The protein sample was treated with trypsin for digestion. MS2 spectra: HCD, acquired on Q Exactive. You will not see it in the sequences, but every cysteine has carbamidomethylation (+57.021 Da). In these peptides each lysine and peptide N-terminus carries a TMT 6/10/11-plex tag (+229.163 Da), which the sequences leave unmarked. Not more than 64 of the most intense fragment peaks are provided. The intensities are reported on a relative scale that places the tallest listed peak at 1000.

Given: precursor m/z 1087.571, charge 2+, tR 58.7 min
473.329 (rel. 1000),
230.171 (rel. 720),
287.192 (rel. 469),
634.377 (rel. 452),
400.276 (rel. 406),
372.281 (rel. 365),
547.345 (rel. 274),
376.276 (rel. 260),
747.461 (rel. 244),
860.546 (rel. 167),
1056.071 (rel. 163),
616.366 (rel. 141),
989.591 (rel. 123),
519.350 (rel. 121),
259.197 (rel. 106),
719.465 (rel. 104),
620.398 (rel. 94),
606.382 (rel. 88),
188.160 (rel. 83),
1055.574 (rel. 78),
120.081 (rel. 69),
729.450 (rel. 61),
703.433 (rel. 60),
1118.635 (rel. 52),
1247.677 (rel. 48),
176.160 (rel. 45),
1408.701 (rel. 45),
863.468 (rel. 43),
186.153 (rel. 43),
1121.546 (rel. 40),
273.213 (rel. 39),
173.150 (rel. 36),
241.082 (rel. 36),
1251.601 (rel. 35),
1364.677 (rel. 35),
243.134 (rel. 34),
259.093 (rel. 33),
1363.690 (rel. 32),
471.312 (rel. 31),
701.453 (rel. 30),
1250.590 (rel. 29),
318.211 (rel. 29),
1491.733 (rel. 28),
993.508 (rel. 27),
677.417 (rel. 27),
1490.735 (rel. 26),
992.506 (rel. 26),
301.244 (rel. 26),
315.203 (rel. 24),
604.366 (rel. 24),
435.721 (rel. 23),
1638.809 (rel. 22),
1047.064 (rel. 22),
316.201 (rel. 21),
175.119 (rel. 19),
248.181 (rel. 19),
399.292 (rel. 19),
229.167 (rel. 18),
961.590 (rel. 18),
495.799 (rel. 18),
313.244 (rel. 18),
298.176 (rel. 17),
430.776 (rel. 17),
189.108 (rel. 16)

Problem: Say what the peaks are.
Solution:
376.276 y1
473.329 y2
620.398 y3
287.192 b1
400.276 b2
547.345 b3
634.377 b4
747.461 b5
860.546 b6
989.591 b7
1118.635 b8
1247.677 b9
703.433 y4-CH4SO
863.468 y5-CH4SO
992.506 y6-CH4SO
1121.546 y7-CH4SO
1250.590 y8-CH4SO
616.366 b4-H2O
729.450 b5-H2O
1490.735 b11-CH4SO
259.197 a1
372.281 a2
519.350 a3
606.382 a4
719.465 a5
961.590 a7
1055.574 parent-CH4SO++
241.082 int. EE-H2O
243.134 int. LE
259.093 int. EE
120.081 imm. F
230.171 cleaved tag
993.508 y6-CH4SO isotope
1056.071 parent-CH4SO++ isotope
1251.601 y8-CH4SO isotope
1491.733 b11-CH4SO isotope

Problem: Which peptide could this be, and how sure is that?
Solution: GIFSILEEECM[Oxidation]FPK
Estimated confidence: confident
Runners-up: none

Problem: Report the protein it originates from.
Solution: Myosin-2 (Myh2, G3UW82), residues 532 to 545; it is shared, with other genes numbering 5.

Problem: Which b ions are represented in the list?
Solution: b1, b2, b3, b4, b5, b6, b7, b8 and b9.

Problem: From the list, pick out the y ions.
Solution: y1, y2 and y3.